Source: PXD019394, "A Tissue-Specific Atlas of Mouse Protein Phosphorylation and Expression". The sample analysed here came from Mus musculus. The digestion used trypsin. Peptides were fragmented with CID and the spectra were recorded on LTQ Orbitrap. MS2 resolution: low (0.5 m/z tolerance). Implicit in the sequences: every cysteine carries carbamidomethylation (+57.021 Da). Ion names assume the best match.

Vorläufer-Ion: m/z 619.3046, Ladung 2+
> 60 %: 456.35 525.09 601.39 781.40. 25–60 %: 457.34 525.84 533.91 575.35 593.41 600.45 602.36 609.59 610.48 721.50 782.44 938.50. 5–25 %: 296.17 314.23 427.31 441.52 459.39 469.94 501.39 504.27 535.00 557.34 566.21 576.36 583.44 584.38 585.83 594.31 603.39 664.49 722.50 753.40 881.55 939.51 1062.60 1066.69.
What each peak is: 441.52 = y8^2 | 456.35 = y4 | 457.34 = y4 iso1 | 469.94 = y9^2 | 533.91 = y10^2 | 575.35 = y5-H2O | 583.44 = y11^2 | 593.41 = y5 | 594.31 = y5 iso1 | 609.59 = precursor-H2O^2 | 664.49 = y6 | 721.50 = y7 | 722.50 = y7 iso1 | 753.40 = a8 | 781.40 = b8 | 782.44 = b8 iso1 | 881.55 = y8 | 938.50 = y9 | 939.51 = y9 iso1 | 1062.60 = b11 | 1066.69 = y10
Proposed sequence: AVQGCGAHPAIR with an M+1 precursor - fairly confident
Modifications: only the fixed ones
Molecular formula: C51H85N19O15S
Monoisotopic mass: 1235.6193 Da
Share of listed intensity explained: 57%
Cleavages seen: 9 of 11
Protein's organism: Mus musculus
Precursor neutral mass: 1236.595 Da (M+1 peak)